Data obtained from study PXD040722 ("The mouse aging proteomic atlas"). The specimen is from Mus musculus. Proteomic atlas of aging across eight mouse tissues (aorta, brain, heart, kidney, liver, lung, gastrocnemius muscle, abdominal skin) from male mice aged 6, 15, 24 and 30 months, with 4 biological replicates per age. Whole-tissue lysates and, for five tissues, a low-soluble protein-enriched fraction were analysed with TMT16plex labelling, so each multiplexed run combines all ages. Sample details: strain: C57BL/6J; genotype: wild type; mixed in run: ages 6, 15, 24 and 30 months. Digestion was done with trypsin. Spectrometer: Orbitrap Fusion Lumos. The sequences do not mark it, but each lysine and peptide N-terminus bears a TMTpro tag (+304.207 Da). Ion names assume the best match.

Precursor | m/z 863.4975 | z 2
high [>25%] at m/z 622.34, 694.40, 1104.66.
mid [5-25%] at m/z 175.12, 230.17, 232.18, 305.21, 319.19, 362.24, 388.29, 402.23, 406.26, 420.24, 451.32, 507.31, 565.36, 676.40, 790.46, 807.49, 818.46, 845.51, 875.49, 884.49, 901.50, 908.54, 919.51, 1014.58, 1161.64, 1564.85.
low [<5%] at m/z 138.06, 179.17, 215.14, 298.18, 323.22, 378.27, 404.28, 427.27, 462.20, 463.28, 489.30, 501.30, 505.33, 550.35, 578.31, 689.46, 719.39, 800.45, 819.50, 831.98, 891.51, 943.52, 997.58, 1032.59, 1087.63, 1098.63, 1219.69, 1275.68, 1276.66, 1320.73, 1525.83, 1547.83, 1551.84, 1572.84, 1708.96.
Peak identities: [(451.32, "y1 +K"), (565.36, "y2 +N"), (694.40, "y3 +E"), (807.49, "y4 +I"), (908.54, "y5 +T"), (1104.66, "y7 +PV"), (1219.69, "y8 +D"), (1320.73, "y9 +T"), (406.26, "b1 +T"), (507.31, "b2 +T"), (622.34, "b3 +D"), (719.39, "b4 +P"), (818.46, "b5 +V"), (919.51, "b6 +T"), (1032.59, "b7 +I"), (1161.64, "b8 +E"), (1275.68, "b9 +N"), (676.40, "y3-H2O"), (790.46, "y4-NH3"), (891.51, "y5-NH3"), (1087.63, "y7-NH3"), (489.30, "b2-H2O"), (800.45, "b5-H2O"), (901.50, "b6-H2O"), (1014.58, "b7-H2O"), (378.27, "a1"), (215.14, "internal TI"), (298.18, "internal PVT"), (305.21, "intact tag")]
Best match: TTDPVTIENK, probability 0.99
Modifications: only the fixed ones
Elemental formula: C63[13C]14H130N14[15N]4O25
Calculated mass: 1724.9806 Da
Precursor mass error: -0.1 ppm
Explained intensity: 70%
Backbone bonds with an ion: 9 of 9
Protein's organism: Mus musculus
Observed mass: 1724.980 Da
Peptide ends: one end was not made by the enzyme
Order not fixed by the main ion series: none